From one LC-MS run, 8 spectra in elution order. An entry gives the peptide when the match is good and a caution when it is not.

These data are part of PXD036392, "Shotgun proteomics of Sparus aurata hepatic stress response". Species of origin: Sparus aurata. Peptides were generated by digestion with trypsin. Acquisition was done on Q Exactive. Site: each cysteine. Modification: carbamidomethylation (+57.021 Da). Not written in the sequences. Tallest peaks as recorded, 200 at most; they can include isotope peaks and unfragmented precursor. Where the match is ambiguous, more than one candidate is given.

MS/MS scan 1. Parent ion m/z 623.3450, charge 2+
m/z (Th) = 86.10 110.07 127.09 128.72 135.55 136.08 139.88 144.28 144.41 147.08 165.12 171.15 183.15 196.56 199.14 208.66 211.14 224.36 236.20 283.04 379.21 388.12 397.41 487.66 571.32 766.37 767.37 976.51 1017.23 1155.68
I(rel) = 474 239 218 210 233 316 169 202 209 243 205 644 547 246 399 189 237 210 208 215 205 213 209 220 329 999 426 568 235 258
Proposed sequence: VVAPLPTYETR
How sure: fairly high
Precursor mass error: -0.8 ppm
Fragment annotation: 86.10 (imm L/I) | 136.08 (imm Y) | 171.15 (a2) | 199.14 (b2) | 766.37 (y6) | 767.37 (y6 13C) | 976.51 (y8)

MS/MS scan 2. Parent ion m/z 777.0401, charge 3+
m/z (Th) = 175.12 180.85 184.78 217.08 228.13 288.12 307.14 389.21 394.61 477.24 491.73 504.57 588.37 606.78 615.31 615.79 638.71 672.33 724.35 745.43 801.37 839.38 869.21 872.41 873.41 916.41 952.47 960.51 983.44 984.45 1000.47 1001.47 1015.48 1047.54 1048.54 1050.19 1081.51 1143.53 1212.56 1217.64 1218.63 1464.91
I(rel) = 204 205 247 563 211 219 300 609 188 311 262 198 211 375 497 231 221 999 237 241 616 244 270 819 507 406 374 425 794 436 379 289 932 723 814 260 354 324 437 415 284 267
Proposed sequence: TDAQYSHLVQSVQAEGPEGGQK
How sure: high
Precursor mass error: +0.1 ppm
Fragment annotation: 217.08 (b2) | 228.13 (VQ internal) | 288.12 (b3) | 389.21 (y4) | 491.73 (y10-H2O 2+) | 606.78 (b11-H2O 2+) | 615.31 (y6) | 615.79 (b11 2+) | 672.33 (y7) | 801.37 (y8) | 872.41 (y9) | 873.41 (y9 13C) | 916.41 (b8) | 983.44 (y10-NH3) | 984.45 (y10-NH3 13C) | 1000.47 (y10) | 1001.47 (y10 13C) | 1015.48 (b9) | 1212.56 (b11-H2O)

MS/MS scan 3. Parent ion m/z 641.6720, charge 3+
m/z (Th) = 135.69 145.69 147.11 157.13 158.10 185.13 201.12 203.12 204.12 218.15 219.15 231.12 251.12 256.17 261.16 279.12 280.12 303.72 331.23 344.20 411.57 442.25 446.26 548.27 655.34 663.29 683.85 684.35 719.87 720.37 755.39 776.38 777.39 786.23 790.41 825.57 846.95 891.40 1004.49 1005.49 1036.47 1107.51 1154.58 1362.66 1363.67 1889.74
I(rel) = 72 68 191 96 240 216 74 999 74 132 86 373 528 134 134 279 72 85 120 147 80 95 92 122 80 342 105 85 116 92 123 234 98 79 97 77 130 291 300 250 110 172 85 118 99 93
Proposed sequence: MVLAAAGGVNHDELVDLAK
How sure: fairly high
Precursor mass error: +0.5 ppm
Fragment annotation: 147.11 (y1) | 157.13 (LA-CO internal) | 185.13 (LA internal) | 201.12 (y2-NH3) | 203.12 (a2) | 204.12 (a2 13C) | 218.15 (y2) | 231.12 (b2) | 256.17 (LAA internal) | 331.23 (y3) | 344.20 (b3) | 446.26 (y4) | 655.34 (y12 2+) | 683.85 (y13 2+) | 684.35 (y13 2+ 13C) | 790.41 (y16 2+) | 846.95 (y17 2+) | 1004.49 (b11-NH3) | 1005.49 (b11-NH3 13C)
Probably co-isolated: FMLDLDGTENK (2+), giving 261.16 (y2) | 279.12 (b2) | 548.27 (y5) | 663.29 (y6) | 776.38 (y7) | 891.40 (y8)

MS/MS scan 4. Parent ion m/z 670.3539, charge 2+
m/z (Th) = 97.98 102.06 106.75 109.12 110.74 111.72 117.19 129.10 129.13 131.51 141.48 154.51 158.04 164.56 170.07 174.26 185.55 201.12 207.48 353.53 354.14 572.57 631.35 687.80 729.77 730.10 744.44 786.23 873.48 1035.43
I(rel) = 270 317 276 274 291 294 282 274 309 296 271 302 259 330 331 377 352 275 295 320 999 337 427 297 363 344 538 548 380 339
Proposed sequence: (-17.03)-QQNLELFSHLK
How sure: fairly high
Precursor mass error: +0.0 ppm
Fragment annotation: 102.06 (imm E) | 354.14 (b3) | 631.35 (y5) | 744.44 (y6) | 873.48 (y7)

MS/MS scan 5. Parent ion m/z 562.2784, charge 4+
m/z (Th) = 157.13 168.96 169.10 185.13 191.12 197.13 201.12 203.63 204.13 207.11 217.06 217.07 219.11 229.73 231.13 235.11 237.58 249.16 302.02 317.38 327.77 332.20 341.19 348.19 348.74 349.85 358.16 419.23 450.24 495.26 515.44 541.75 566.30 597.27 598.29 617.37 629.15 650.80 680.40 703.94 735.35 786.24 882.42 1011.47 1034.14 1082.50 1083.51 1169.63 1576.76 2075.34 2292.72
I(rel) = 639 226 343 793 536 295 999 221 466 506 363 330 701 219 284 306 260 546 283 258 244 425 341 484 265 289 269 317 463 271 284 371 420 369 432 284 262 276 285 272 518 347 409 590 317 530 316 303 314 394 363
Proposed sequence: LAFAYLEDLQAEFHEQHGK
How sure: high
Precursor mass error: +1.8 ppm
Fragment annotation: 157.13 (a2) | 185.13 (b2) | 204.13 (y2) | 332.20 (b3) | 341.19 (y3) | 348.19 (AYL internal) | 358.16 (LED internal) | 495.26 (FAYL internal) | 541.75 (y9 2+) | 566.30 (b5) | 597.27 (y10-NH3 2+) | 598.29 (y5) | 735.35 (y6) | 882.42 (y7) | 1011.47 (y8) | 1082.50 (y9) | 1083.51 (y9 13C)

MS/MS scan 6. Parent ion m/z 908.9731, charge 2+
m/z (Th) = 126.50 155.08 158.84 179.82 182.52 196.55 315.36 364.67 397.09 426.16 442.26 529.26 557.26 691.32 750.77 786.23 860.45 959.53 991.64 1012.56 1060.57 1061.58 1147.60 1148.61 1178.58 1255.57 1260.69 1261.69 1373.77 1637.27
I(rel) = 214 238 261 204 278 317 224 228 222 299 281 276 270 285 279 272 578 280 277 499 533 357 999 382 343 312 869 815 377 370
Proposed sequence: EDGAAILSTVSTIAQNAR
How sure: fairly high
Precursor mass error: -0.6 ppm
Fragment annotation: 426.16 (b5-H2O) | 529.26 (a6) | 557.26 (b6) | 860.45 (y8) | 959.53 (y9) | 1060.57 (y10) | 1061.58 (y10 13C) | 1147.60 (y11) | 1148.61 (y11 13C) | 1260.69 (y12) | 1261.69 (y12 13C) | 1373.77 (y13)

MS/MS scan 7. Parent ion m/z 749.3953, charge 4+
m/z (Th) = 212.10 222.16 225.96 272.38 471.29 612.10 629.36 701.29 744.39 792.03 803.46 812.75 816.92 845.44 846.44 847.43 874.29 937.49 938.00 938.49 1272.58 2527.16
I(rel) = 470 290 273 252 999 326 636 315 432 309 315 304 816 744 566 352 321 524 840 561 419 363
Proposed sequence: ILETDHFALVVHEQIQYLTDGTPNLK
How sure: low
Fragment annotation: 212.10 (PN internal) | 471.29 (y4) | 629.36 (y6) | 744.39 (y7) | 816.92 (b14 2+) | 845.44 (y8) | 846.44 (y8 13C) | 937.49 (b16 2+) | 938.00 (b16 2+ 13C) | 938.49 (b16 2+ 13C2)

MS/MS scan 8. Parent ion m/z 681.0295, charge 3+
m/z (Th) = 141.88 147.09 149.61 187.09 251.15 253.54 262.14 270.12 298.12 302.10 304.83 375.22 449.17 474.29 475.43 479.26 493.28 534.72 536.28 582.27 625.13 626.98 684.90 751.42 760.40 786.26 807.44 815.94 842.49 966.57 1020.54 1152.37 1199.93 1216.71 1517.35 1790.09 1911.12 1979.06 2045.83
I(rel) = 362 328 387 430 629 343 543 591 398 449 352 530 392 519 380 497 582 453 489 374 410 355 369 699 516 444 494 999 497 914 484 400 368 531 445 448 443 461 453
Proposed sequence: (-17.03)-QWIEGDLLHLEIHVLDK
How sure: high
Precursor mass error: -0.7 ppm
Fragment annotation: 262.14 (y2) | 270.12 (a2) | 298.12 (b2) | 302.10 (EGD internal) | 375.22 (y3) | 474.29 (y4) | 479.26 (DLLH internal) | 493.28 (LHLE internal) | 751.42 (y13 2+) | 807.44 (y14-NH3 2+) | 815.94 (y14 2+) | 966.57 (y8) | 1216.71 (y10)